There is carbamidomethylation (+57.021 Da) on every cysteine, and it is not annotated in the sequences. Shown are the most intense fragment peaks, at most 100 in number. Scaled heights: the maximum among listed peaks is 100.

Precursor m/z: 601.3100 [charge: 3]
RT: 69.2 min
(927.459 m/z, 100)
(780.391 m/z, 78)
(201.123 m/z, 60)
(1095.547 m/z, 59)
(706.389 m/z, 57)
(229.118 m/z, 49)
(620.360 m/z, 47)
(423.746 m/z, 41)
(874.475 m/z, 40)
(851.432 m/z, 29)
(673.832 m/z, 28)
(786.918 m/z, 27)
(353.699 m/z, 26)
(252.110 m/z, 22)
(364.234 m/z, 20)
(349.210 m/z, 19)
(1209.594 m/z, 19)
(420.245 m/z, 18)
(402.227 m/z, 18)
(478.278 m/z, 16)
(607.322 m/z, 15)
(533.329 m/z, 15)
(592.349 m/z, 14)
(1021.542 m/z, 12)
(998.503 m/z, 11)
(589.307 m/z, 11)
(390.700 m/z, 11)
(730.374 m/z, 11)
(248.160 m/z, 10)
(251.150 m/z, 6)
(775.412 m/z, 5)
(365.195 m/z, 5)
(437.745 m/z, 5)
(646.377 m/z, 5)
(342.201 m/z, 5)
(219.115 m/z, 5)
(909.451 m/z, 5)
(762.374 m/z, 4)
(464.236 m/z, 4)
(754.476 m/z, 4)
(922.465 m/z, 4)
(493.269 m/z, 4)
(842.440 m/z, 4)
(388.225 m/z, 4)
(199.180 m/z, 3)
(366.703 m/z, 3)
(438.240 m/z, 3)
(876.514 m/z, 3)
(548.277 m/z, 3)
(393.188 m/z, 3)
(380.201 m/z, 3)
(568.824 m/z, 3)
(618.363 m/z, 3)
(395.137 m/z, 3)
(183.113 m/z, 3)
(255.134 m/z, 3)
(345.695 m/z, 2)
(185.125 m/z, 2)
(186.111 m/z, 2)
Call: VELLHNPAFCSLATTK via the M+1 peak
Confidence in the match: 90%
Other candidates: none
Modifications: only the fixed ones
Elemental formula: C80H129N21O24S
Calculated mass: 1799.9240 Da
Explained intensity: 87%
Protein: Complement C3 (C3, P01024)
Precursor neutral mass: 1800.908 Da (M+1 peak)
Order not fixed by the main ion series: T15-K16
Fragment annotation: [(201.123, "a2"), (219.115, "int(AF)"), (229.118, "b2"), (248.160, "y2"), (251.150, "int(LH)"), (252.110, "int(HN)"), (342.201, "b3"), (349.210, "y3"), (353.699, "b6++"), (364.234, "int(LLH)"), (365.195, "int(LHN)"), (390.700, "y7++"), (395.137, "int(FCS)"), (402.227, "b7++"), (420.245, "y4"), (437.745, "b8++"), (464.236, "y8++"), (478.278, "int(LLHN)"), (533.329, "y5"), (548.277, "y10++"), (592.349, "b5"), (620.360, "y6"), (673.832, "y12++"), (706.389, "b6"), (730.374, "y13++"), (762.374, "y7-H2O"), (780.391, "y7"), (786.918, "y14++"), (842.440, "y15-H2O++"), (851.432, "y15++"), (874.475, "b8"), (909.451, "y8-H2O"), (927.459, "y8"), (998.503, "y9"), (1021.542, "b9"), (1095.547, "y10"), (1209.594, "y11")]

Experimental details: The sample is from Homo sapiens. Proteolysis: trypsin. Frag. method: HCD.